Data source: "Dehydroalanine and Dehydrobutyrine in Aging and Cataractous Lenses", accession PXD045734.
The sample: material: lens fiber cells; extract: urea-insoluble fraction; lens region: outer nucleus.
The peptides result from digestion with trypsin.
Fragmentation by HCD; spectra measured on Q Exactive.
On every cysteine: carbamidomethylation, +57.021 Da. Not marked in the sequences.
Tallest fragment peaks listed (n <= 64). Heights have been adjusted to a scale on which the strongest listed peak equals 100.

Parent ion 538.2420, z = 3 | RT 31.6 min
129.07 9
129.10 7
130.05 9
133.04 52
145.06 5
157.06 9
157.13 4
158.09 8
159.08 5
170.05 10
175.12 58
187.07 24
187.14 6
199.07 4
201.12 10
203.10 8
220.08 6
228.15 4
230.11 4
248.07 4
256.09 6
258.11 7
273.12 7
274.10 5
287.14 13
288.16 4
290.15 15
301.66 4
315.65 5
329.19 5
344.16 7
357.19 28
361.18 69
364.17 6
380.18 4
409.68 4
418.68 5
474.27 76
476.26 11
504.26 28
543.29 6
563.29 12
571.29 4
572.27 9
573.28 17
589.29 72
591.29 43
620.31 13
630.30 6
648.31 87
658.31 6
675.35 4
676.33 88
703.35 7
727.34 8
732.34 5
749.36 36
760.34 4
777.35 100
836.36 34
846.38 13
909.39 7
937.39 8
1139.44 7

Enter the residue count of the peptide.
14 residues long.

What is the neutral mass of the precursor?
Applying (m/z − 1.00728) × 3 yields 1611.704 Da.

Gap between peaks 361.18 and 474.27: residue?
The separation is 113.09, consistent with leucine or isoleucine (L/I) at residue mass 113.08.

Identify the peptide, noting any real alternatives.
  RAEFSGECSN[Deamidated]LADR | 0.99

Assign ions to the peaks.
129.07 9 unassigned
129.10 7 unassigned
130.05 9 unassigned
133.04 52 C(cam) immonium
145.06 5 internal-SG
157.06 9 unassigned
157.13 4 unassigned
158.09 8 y1-NH3
159.08 5 internal-GE-CO
170.05 10 unassigned
175.12 58 y1
187.07 24 internal-GE
187.14 6 unassigned
199.07 4 unassigned
201.12 10 unassigned
203.10 8 unassigned
220.08 6 internal-CS-CO
228.15 4 b2
230.11 4 unassigned
248.07 4 internal-CS
256.09 6 internal-SGE-H2O
258.11 7 unassigned
273.12 7 y2-NH3
274.10 5 internal-SGE
287.14 13 b5-H2O++
288.16 4 unassigned
290.15 15 y2
301.66 4 unassigned
315.65 5 b6-H2O++
329.19 5 a3
344.16 7 y3-NH3
357.19 28 b3
361.18 69 y3
364.17 6 unassigned
380.18 4 b7-H2O++
409.68 4 y7-H2O++
418.68 5 y7++
474.27 76 y4
476.26 11 a4
504.26 28 b4
543.29 6 unassigned
563.29 12 a5
571.29 4 y5-H2O
572.27 9 y5-NH3
573.28 17 b5-H2O
589.29 72 y5
591.29 43 b5
620.31 13 a6
630.30 6 b6-H2O
648.31 87 b6
658.31 6 y6-H2O
675.35 4 unassigned
676.33 88 y6
703.35 7 unassigned
727.34 8 unassigned
732.34 5 unassigned
749.36 36 a7
760.34 4 unassigned
777.35 100 b7
836.36 34 y7
846.38 13 unassigned
909.39 7 a8
937.39 8 b8
1139.44 7 b10

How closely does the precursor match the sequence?
The expected m/z is 538.2389, making the error +5.8 ppm.

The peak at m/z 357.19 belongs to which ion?
Assignment for m/z 357.19: b3, i.e. the first 3 residues (RAE), charge 1+.